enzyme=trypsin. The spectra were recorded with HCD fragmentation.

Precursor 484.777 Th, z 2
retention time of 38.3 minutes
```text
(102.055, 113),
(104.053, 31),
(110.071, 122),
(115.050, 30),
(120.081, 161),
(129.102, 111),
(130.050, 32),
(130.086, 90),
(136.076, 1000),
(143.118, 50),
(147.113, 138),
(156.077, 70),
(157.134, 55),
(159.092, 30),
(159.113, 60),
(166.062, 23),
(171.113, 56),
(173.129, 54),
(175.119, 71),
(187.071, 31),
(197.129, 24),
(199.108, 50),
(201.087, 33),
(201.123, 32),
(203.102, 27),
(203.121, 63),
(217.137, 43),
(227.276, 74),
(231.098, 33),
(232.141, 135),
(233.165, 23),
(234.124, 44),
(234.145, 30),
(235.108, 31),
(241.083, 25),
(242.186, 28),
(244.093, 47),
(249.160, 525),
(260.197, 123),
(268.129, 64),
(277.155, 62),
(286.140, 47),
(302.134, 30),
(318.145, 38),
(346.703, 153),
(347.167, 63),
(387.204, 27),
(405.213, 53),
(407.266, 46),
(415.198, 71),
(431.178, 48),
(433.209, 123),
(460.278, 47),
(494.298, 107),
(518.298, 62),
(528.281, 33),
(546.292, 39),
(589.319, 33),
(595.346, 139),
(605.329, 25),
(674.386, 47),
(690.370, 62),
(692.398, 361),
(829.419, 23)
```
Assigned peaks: 136.08 (immonium Y); 249.16 (a2); 692.40 (y6); 120.08 (immonium F); 346.70 (y6++); 595.35 (y5); 147.11 (y1); 260.20 (y2); 433.21 (PTSF internal); 129.10 (y1-H2O); 494.30 (y4); 130.09 (y1-NH3); 268.13 (PTS-H2O internal); 277.16 (b2); 171.11 (PT-CO internal); 199.11 (PT internal); 286.14 (PTS internal); 674.39 (y6-H2O); 407.27 (y3); 546.29 (PTSFL internal); 235.11 (SF internal); 242.19 (y2-H2O)
Best hit: LYPTSFLK [secure, 99%]
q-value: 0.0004; Peptide ends: one end was not made by the enzyme; Stretches of unproven order: L1-Y2